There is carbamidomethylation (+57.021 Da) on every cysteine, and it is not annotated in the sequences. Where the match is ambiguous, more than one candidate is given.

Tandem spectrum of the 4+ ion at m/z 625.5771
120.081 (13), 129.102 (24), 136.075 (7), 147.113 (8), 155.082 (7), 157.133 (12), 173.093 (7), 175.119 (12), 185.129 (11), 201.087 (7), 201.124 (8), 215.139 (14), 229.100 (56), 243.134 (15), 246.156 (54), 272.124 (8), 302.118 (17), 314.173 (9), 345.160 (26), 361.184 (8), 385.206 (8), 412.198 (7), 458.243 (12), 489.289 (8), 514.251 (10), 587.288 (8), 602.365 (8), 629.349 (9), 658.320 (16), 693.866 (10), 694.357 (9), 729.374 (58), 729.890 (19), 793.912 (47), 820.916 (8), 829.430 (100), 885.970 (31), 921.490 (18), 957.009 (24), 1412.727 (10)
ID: LSQEEVVLADLSALEAHW(+31.99)STLR [25%]
Ion assignments:
mz,ion
175.119,y1
201.124,b2
694.357,y5
957.009,y17++

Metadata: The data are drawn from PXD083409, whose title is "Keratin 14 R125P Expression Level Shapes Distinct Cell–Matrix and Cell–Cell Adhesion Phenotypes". Species of origin: Homo sapiens. Experimental condition: material: integrin adhesion complexes from keratinocytes; time: 72 h culture; extract: DTBP-crosslinked integrin adhesion complex isolation, in-gel trypsin digestion. Cleavage enzyme: trypsin. Spectra from Q Exactive HF.